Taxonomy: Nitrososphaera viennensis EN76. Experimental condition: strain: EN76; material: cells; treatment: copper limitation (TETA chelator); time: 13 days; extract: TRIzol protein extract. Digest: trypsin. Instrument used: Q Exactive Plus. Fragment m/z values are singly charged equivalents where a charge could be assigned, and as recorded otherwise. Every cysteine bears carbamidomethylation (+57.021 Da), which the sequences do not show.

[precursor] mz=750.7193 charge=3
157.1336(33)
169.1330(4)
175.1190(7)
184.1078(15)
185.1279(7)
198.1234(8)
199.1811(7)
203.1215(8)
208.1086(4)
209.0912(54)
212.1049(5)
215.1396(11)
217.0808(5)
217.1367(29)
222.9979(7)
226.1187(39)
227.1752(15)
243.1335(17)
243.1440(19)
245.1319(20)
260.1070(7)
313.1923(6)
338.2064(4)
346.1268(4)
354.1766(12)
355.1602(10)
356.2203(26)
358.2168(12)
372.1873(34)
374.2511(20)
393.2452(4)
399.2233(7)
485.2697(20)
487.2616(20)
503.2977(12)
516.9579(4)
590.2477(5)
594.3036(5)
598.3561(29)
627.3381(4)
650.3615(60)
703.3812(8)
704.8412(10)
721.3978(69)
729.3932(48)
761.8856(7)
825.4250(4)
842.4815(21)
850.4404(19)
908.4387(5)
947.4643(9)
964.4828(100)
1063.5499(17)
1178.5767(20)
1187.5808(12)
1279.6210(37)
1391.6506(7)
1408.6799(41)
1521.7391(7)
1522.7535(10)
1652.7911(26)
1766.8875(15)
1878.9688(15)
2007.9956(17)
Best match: NKELLMIETDVNEAFERAK, almost certain, 99%
Modified residues: none
Elemental formula: C97H160N26O33S
Theoretical neutral mass: 2249.1362 Da
Backbone bonds with an ion: 15 of 18
Protein's organism: Nitrososphaera viennensis
Observed mass: 2249.136 Da
Residues whose order the peaks leave open: N1-K2, R17-K19
Marked peaks:
199.1811	internal-LL-CO
215.1396	internal-EL-CO
217.0808	internal-TD
217.1367	internal-LM-CO
226.1187	b2-NH3
227.1752	internal-LL
243.1335	internal-EL
243.1440	b2
245.1319	internal-LM
338.2064	internal-ELL-H2O
346.1268	internal-ETD
354.1766	b3-H2O
355.1602	b3-NH3
356.2203	internal-ELL
358.2168	internal-LLM
372.1873	b3
374.2511	y3
485.2697	b4
503.2977	y4
594.3036	b10++
598.3561	b5
650.3615	y5
703.3812	y6-H2O
704.8412	y12++
721.3978	y6
729.3932	b6
842.4815	b7
850.4404	y7
947.4643	y8-NH3
964.4828	y8
1063.5499	y9
1178.5767	y10
1187.5808	b10
1279.6210	y11
1391.6506	y12-NH3
1408.6799	y12
1521.7391	y13
1522.7535	y13 isotope
1652.7911	y14
1878.9688	y16
2007.9956	y17